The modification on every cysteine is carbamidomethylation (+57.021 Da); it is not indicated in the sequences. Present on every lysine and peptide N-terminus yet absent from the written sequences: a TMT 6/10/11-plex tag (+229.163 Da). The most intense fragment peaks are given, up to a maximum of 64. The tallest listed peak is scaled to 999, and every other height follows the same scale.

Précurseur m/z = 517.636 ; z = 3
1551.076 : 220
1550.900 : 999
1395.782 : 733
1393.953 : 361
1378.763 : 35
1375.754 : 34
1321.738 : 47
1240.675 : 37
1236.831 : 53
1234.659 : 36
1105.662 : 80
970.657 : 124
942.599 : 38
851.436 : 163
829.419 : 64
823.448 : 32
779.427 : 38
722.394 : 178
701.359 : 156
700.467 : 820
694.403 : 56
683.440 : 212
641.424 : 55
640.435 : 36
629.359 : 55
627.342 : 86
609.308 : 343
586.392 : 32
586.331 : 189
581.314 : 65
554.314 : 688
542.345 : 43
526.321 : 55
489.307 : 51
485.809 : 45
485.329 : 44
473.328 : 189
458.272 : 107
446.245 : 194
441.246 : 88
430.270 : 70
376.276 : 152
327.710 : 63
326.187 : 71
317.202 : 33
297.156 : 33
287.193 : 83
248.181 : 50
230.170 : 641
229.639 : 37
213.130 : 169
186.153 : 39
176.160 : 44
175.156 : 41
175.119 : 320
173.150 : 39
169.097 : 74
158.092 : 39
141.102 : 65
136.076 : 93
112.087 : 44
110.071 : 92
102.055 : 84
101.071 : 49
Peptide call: SEYIEPAKR [almost certain]
Chemical formula: C64[13C]8H117N15[15N]2O20
Calculated mass: 1549.8870 Da
Intensity explained: 48%
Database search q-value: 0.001
Species: Homo sapiens
Measured neutral mass: 1549.886 Da
Annotation: imm E = 102.055 | imm R-NH3 = 112.087 | imm Y = 136.076 | y_1-NH3 = 158.092 | y_1 = 175.119 | intact tag = 230.170 | b_1 = 317.202 | b_2 = 446.245 | a_3 = 581.314 | y_3-NH3 = 586.392 | b_3 = 609.308 | y_4-NH3 = 683.440 | a_4 = 694.403 | y_4 = 700.467 | b_4 = 722.394 | b_5 = 851.436 | y_6 = 942.599 | y_7 = 1105.662 | precursor = 1550.900

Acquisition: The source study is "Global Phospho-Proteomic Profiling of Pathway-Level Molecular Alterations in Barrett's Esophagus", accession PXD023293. The sample originates from Homo sapiens. Sample conditions: material: esophageal biopsy; multiplexed: Barrett's esophagus, paired adjacent normal and non-Barrett's control biopsies. Digestion protease: trypsin. The instrument was Q Exactive HF-X. Multiply charged fragments may be listed at their singly charged m/z, since the data were charge-deconvoluted.